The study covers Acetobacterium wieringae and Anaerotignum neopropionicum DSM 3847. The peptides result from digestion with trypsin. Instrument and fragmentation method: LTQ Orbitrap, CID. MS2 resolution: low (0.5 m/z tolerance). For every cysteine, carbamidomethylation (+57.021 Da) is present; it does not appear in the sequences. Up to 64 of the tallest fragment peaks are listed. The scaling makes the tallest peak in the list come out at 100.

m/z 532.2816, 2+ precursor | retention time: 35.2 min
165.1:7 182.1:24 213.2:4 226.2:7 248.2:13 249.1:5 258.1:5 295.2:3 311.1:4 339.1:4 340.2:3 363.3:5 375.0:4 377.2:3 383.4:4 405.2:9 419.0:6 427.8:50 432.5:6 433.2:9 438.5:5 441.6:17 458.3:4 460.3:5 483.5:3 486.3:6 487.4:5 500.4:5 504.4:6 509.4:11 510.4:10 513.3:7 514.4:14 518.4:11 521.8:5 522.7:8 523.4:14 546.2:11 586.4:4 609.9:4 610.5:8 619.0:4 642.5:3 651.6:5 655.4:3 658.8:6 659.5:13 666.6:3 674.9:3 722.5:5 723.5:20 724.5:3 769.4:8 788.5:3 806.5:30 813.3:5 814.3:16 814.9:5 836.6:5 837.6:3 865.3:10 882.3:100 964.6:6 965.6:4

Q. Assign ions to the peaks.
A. 182.1 is y1, 295.2 is y2, 546.2 is y4, 659.5 is y5, 806.5 is y6, 258.1 is b3, 405.2 is b4, 518.4 is b5, 655.4 is b6, 769.4 is b7, 882.3 is b8, 500.4 is b5-H2O, 523.4 is precursor-H2O²⁺

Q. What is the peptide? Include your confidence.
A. SGLFIHNLY [99%]

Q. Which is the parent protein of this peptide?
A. DUF1015 family protein (ACWI_06130, A0A1F2PLM5, Acetobacterium wieringae), residues 406 to 414; the same sequence is also encoded elsewhere (other genes: 1).